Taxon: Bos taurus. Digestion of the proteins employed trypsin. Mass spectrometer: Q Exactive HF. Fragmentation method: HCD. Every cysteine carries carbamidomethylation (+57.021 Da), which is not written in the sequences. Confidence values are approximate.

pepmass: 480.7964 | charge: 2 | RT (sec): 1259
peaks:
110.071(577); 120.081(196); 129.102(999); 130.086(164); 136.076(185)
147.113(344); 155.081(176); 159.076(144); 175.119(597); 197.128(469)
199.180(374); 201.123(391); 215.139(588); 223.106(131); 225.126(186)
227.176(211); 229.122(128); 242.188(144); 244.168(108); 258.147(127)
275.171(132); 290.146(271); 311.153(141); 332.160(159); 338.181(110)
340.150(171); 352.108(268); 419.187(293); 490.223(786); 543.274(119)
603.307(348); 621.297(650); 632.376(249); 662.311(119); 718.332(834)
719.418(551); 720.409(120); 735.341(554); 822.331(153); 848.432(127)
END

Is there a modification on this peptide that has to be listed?
No modifications to list.

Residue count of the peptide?
Length: 8 residues.

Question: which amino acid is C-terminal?
Lysine (K).

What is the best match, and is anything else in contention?
LKSPFLQK 0.98

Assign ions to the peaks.
y1-18 129.102; y6 719.418; y1 147.113; y5 632.376; imm(F) 120.081; y1-17 130.086; b2 242.188; y2 275.171; y2-17 258.147

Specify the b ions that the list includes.
b2.

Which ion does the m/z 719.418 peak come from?
The peak at m/z 719.418 is assigned to y6, which represents the last 6 residues (SPFLQK), charge 1+.